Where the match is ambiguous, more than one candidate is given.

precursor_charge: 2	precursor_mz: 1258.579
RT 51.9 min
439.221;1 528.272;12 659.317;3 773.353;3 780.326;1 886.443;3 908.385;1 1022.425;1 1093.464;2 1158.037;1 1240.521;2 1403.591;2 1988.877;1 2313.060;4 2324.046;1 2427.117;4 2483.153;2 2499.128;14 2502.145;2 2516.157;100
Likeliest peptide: AQHDEAQQNAFYQVLNMPNLNA
Certainty: secure
Calculated mass: 2515.1550 Da
Matched intensity: 87%
Cleavages seen: 12 of 21
Source protein: Immunoglobulin G-binding protein A (spa, P38507)
Order not shown by the fragments: A1-Q7, Q13-V14, P18-L20
Fragment assignments: [(528.272, "y(5)"), (659.317, "y(6)"), (773.353, "y(7)"), (886.443, "y(8)"), (780.326, "b(7)"), (908.385, "b(8)"), (1022.425, "b(9)"), (1093.464, "b(10)"), (1240.521, "b(11)"), (1403.591, "b(12)"), (1988.877, "b(17)"), (2313.060, "b(20)"), (2427.117, "b(21)"), (2516.157, "precursor")]

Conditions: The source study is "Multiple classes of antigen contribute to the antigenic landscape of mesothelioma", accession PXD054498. This one is from Homo sapiens. Conditions of this sample: material: pleural effusion cells; clinical group: epithelioid malignant pleural mesothelioma; extract: HLA class I peptides (W6/32 immunoprecipitation). No protease was used to prepare these peptides. Instrument used: Bruker Daltonics timsTOF series.